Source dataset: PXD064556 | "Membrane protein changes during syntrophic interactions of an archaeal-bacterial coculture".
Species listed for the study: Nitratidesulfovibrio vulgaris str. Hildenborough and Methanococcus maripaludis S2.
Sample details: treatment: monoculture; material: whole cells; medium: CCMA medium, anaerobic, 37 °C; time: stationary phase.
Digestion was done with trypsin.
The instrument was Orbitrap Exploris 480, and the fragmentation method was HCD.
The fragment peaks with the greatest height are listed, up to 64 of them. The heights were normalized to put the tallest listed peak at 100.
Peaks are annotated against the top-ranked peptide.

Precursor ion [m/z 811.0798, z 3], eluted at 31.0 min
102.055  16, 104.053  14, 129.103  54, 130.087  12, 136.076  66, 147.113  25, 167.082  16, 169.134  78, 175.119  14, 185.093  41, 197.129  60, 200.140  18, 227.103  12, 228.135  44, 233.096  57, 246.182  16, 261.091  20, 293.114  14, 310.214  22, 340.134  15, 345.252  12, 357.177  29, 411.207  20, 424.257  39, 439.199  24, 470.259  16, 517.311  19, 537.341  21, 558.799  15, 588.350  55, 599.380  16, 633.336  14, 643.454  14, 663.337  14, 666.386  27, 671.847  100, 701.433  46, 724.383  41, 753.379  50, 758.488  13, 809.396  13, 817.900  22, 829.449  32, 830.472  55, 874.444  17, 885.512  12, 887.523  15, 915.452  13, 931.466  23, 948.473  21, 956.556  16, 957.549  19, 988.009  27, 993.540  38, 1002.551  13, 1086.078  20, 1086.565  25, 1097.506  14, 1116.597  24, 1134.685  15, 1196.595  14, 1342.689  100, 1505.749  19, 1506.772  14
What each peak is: [(102.06, "a1"), (104.05, "M immonium"), (129.10, "y1-H2O"), (130.09, "y1-NH3"), (136.08, "Y immonium"), (147.11, "y1"), (169.13, "int. PV-CO"), (197.13, "int. PV"), (200.14, "int. AK"), (227.10, "int. PE"), (228.14, "int. LN"), (233.10, "a2"), (246.18, "y2"), (261.09, "b2"), (293.11, "int. EY"), (310.21, "int. PVL"), (340.13, "b3-H2O"), (345.25, "y3"), (357.18, "int. NIE"), (424.26, "int. PVLN"), (439.20, "b4-H2O"), (470.26, "int. LNIE"), (537.34, "int. PVLNI"), (558.80, "y10 2+"), (643.45, "y6"), (663.34, "y12-NH3 2+"), (666.39, "int. PVLNIE"), (671.85, "y12 2+"), (724.38, "y19 3+"), (753.38, "y13 2+"), (809.40, "y14-NH3 2+"), (817.90, "y14 2+"), (874.44, "y15 2+"), (887.52, "y8"), (931.47, "y16 2+"), (988.01, "y17 2+"), (1002.55, "y9"), (1086.08, "y19 2+"), (1116.60, "y10"), (1342.69, "y12"), (1505.75, "y13")]
Best candidate: EMPVLNIEYPENDEDAKVVVK - 99%
Modified residues: none; Formula: C107H171N25O37S; Calculated monoisotopic mass: 2430.1988 Da; Mass error: +7.7 ppm; Intensity explained: 70%; Backbone bonds with an ion: 14 of 20; Species: Methanococcus maripaludis; Residues the ladder does not order: E1-M2, P3-V4, P10-E11, E14-D15, A16-V18